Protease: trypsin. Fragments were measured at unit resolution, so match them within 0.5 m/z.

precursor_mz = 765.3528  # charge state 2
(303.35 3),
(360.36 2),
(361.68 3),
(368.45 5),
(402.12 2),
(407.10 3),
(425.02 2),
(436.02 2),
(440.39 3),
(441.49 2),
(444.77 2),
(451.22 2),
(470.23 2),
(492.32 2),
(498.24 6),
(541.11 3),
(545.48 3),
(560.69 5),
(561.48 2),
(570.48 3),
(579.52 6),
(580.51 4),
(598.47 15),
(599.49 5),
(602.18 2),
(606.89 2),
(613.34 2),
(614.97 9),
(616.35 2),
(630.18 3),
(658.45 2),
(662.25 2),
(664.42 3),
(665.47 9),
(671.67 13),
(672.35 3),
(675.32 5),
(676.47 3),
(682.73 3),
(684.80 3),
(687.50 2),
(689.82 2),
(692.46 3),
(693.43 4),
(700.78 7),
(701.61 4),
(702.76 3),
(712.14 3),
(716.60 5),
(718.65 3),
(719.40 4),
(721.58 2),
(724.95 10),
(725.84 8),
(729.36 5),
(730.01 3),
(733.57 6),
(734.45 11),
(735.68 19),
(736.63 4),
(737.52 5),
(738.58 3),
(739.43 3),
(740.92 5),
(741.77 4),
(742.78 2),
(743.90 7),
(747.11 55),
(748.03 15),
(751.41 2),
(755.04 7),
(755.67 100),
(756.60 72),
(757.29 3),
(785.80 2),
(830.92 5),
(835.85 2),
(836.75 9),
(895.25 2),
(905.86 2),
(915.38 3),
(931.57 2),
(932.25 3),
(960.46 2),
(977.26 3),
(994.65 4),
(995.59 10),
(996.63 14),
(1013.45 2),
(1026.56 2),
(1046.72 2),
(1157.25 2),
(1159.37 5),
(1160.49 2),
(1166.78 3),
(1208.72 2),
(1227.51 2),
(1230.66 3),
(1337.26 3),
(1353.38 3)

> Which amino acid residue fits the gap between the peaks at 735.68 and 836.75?
Observed difference: 101.07. Matching residue: threonine (T). Residue mass: 101.05.

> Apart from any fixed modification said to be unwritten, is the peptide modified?
Affirmative: carbamidomethylation on C6.

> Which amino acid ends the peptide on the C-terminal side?
Arginine, symbol R.

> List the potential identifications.
EAVAYC[Carbamidomethyl]THGTHGAR (prob. 99%)

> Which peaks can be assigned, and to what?
303.35 -> y3, 440.39 -> y4, 598.47 -> y6, 599.49 -> y6 isotope, 665.47 -> y12++, 735.68 -> y7, 736.63 -> y7 isotope, 836.75 -> y8, 996.63 -> y9, 1230.66 -> y11